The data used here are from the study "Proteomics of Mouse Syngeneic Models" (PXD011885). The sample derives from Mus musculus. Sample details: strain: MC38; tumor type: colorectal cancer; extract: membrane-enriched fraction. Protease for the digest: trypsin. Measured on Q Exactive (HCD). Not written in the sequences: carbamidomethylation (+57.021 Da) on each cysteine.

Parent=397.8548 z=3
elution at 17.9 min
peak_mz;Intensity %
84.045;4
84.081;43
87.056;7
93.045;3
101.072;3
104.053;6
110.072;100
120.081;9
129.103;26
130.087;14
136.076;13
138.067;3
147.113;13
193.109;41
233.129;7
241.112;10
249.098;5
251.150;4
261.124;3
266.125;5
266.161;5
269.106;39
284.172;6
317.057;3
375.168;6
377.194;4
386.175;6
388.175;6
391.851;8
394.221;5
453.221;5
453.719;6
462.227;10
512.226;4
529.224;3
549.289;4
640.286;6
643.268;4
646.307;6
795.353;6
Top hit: HMPYNHQHK
Assignment confidence: firm, 99%
Share of listed intensity explained: 79%; Bond coverage: 5 of 8; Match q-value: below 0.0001; Protein match: Acyl-CoA (8-3)-desaturase (Fads1, Q920L1); Protein positions: 259-267; Precursor neutral mass: 1190.543 Da; Order taken from the database: H1-M2, P3-Y4, H6-Q7
Ion assignments: imm(Q-NH3) (84.045), imm(K-NH3) (84.081), imm(N) (87.056), imm(Q) (101.072), imm(M) (104.053), imm(H) (110.072), y1-H2O (129.103), y1-NH3 (130.087), imm(Y) (136.076), y1 (147.113), internal-PY-CO (233.129), a2 (241.112), internal-PY (261.124), internal-HQ (266.125), y2-H2O (266.161), b2 (269.106), y2 (284.172), internal-PYN (375.168), precursor-H2O+++ (391.851), y3-H2O (394.221), y7-NH3++ (453.719), y7++ (462.227), internal-PYNH (512.226), b4 (529.224), y4 (549.289), internal-PYNHQ (640.286), b5 (643.268), y5-NH3 (646.307)